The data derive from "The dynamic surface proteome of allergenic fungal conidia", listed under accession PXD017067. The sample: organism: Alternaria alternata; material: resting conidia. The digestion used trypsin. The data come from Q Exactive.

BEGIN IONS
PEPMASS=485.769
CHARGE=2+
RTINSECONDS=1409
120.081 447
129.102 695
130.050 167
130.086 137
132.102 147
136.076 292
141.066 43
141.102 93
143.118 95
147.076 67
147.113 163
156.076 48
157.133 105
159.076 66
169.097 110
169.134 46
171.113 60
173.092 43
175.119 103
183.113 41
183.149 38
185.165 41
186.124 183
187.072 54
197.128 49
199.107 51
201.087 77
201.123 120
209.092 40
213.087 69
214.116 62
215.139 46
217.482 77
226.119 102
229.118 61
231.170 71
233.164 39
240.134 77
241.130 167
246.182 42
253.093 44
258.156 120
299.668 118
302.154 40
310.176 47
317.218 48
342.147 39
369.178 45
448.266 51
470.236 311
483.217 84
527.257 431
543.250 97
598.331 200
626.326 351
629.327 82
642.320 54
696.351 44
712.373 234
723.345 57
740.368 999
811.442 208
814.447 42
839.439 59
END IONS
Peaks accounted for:
132.102,y1+
231.170,y2+
258.156,b2+
470.236,b4+
527.257,b5+
626.326,b6+
740.368,b7+
839.439,b8+
696.351,y7-NH3+
241.130,b2-NH3+
723.345,b7-NH3+
598.331,a6+
712.373,a7+
811.442,a8+
369.178,internal PDGV
483.217,internal PDGVN
Proposed peptide: TRPDGVNVL
Conf.: leaning, 75%
Competing matches: TRPDGVNVI (doubtful, 25%)
Mass alone cannot separate the I and L versions.
Observed mass: 969.523 Da